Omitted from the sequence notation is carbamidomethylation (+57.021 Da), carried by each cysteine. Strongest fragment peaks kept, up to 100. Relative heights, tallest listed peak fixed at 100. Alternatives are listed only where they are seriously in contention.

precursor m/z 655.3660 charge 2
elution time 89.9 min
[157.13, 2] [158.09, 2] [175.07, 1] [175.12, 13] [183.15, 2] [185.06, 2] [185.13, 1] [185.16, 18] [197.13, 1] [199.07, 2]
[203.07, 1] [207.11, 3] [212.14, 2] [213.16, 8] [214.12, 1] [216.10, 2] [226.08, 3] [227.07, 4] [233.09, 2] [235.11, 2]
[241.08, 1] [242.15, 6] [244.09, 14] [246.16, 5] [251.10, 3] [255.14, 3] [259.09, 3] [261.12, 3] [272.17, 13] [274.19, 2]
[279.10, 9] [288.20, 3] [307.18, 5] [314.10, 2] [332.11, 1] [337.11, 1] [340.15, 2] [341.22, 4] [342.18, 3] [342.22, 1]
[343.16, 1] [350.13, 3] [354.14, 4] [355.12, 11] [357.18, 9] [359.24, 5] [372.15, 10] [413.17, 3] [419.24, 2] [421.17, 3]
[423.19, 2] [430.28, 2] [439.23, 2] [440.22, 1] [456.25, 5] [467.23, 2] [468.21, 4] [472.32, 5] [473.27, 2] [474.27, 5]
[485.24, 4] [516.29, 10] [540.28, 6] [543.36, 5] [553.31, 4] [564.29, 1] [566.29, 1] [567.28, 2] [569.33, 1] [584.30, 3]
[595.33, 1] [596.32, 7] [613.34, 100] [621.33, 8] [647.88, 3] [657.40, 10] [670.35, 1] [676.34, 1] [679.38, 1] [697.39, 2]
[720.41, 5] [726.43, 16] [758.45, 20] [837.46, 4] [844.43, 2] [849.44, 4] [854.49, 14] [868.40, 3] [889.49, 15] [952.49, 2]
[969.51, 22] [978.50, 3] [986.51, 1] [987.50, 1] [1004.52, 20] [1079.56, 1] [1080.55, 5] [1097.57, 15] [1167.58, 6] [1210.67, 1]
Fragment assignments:
175.12  y1 +R
272.17  y2 +P
419.24  y3 +F
516.29  y4 +P
613.34  y5 +P
307.18  y5++
726.43  y6 +L
854.49  y7 +Q
969.51  y8 +D
1097.57  y9 +Q
1210.67  y10 +L
213.16  b2 +VL
341.22  b3 +Q
456.25  b4 +D
584.30  b5 +Q
697.39  b6 +L
158.09  y1-NH3
255.14  y2-NH3
596.32  y5-NH3
837.46  y7-NH3
952.49  y8-NH3
1079.56  y9-H2O
1080.55  y9-NH3
540.28  y9-H2O++
566.29  b5-H2O
567.28  b5-NH3
679.38  b6-H2O
185.16  a2
216.10  int. QD-CO
242.15  int. LQ
244.09  int. QD
342.18  int. PPF
357.18  int. LQD
372.15  int. QDQ
485.24  int. LQDQ
Proposed peptides:
  VLQDQLPPFPR [99%]
Modified residues: none
Elemental formula: C61H96N16O16
Precursor error: -1.2 ppm
Explained intensity: 58%
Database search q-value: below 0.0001
Protein: 2-polyprenylphenol 6-hydroxylase (ubiB, Q5LWU1)

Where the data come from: Species listed for the study: Alteromonas macleodii and Ruegeria pomeroyi DSS-3. Digestion protease: trypsin. MS/MS acquired on Orbitrap Fusion.